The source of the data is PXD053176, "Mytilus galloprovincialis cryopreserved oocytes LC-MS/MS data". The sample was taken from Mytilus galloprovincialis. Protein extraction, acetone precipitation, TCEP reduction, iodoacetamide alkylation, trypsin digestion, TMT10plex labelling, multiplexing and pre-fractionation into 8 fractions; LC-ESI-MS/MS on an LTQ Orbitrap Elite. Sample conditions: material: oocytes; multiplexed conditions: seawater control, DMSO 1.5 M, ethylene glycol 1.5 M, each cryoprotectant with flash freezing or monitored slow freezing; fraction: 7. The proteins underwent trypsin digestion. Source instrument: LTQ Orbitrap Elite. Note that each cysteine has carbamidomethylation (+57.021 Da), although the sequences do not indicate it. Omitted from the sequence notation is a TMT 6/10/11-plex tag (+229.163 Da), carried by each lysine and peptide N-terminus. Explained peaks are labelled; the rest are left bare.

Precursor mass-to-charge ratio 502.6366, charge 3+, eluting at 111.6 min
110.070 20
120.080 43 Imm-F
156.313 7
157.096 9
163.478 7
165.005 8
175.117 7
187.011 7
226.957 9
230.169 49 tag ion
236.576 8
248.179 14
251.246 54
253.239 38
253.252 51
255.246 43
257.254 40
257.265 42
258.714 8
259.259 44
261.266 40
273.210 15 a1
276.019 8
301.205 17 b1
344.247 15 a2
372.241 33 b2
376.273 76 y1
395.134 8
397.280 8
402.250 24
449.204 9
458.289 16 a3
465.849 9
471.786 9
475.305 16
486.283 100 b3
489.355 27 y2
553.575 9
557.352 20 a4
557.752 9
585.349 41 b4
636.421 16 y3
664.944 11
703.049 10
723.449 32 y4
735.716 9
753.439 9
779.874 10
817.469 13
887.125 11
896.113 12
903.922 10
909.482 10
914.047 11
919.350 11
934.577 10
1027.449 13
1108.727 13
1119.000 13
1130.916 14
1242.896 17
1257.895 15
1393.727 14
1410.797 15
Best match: AANVTPSFIK
P(correct): 0.99
Alternatives: none in contention
Mods: only the fixed ones; Formula: C64[13C]8H118N14[15N]2O18; Monoisotopic mass: 1504.9019 Da; Intensity explained: 38%; Backbone bonds with an ion: 8 of 9; Protein match: Uncharacterized protein (MGAL_10B013485, A0A8B6CLT7); Location: 57-66; Measured neutral mass: 1504.888 Da